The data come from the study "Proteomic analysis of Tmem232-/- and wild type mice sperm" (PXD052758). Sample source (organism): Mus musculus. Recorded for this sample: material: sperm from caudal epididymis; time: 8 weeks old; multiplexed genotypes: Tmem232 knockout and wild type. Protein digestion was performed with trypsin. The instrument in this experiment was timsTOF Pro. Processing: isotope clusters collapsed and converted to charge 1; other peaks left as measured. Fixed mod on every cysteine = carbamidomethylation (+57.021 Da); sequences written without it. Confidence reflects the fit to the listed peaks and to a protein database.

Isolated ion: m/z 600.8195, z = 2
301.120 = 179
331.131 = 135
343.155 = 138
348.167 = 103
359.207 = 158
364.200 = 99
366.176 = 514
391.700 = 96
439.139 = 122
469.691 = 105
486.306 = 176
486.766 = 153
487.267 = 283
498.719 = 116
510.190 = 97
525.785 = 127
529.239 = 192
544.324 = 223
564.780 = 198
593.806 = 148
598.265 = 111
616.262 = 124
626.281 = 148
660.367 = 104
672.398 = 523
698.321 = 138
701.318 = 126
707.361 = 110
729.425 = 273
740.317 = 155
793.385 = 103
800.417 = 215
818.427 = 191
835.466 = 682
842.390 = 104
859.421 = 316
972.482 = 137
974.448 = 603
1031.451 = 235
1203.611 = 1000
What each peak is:
348.167	b3-H2O
366.176	b3
486.306	y4
486.766	y8++
529.239	b4
598.265	b5-H2O
672.398	y6
835.466	y7
Hits:
1. DIHYSVKPNK (prob. 99%)
Monoisotopic mass: 1199.6299 Da; Precursor mass error: -4.5 ppm; Explained intensity: 28%; Species: Mus musculus; Order taken from the database: D1-I2, S5-V6, K7-K10